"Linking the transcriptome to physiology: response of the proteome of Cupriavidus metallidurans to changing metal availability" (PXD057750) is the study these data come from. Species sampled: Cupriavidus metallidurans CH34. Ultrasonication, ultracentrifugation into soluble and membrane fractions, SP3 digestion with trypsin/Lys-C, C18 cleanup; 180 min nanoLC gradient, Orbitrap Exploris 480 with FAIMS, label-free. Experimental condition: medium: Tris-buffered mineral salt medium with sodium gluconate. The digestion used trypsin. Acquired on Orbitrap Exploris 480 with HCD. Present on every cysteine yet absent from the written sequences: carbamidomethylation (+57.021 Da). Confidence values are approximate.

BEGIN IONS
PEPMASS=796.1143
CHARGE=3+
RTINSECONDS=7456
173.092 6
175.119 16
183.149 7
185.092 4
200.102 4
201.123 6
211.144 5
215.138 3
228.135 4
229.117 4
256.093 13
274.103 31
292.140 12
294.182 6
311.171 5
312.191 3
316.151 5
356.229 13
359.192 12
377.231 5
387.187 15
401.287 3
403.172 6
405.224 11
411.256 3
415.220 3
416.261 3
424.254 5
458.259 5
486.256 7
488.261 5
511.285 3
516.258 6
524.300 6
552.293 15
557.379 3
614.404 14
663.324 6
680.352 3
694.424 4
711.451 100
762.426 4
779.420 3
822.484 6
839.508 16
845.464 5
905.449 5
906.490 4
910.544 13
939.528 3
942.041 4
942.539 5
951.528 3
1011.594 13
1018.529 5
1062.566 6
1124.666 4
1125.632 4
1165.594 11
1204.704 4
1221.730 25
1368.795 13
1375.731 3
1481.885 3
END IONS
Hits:
#1 ASDLVQPGHIFPLTAQPGGVLIR (confidence 0.99)
Chemical formula: C109H176N30O30; Explained intensity: 86%; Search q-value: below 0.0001; Protein: 3,4-dihydroxy-2-butanone 4-phosphate synthase (ribBA, Q1LJW0); Organism: Cupriavidus metallidurans
Labelled peaks: int. TA = 173.092; y1+ = 175.119; int. PL-CO = 183.149; int. AQ = 200.102; int. DL-CO = 201.123; int. PL = 211.144; int. LT = 215.138; int. VQ = 228.135; int. DL = 229.117; b3-H2O+ = 256.093; b3+ = 274.103; int. PGH = 292.140; int. PLT-H2O = 294.182; int. PGGV = 311.171; int. PLT = 312.191; int. SDL = 316.151; y7++ = 356.229; a4+ = 359.192; b4+ = 387.187; y3+ = 401.287; int. PGHI = 405.224; int. SDLV = 415.220; int. PGGVL = 424.254; a5+ = 458.259; b5+ = 486.256; int. PLTAQ = 511.285; int. PGHIF = 552.293; y5+ = 557.379; y6+ = 614.404; y7-NH3+ = 694.424; y7+ = 711.451; y8-NH3+ = 822.484; y8+ = 839.508; b9+ = 905.449; y9+ = 910.544; y18-H2O++ = 942.041; y18-H2O++ M+1 = 942.539; y10+ = 1011.594; b10+ = 1018.529; y11+ = 1124.666; b11+ = 1165.594; y12-NH3+ = 1204.704; y12+ = 1221.730; y13+ = 1368.795; b13+ = 1375.731; y14+ = 1481.885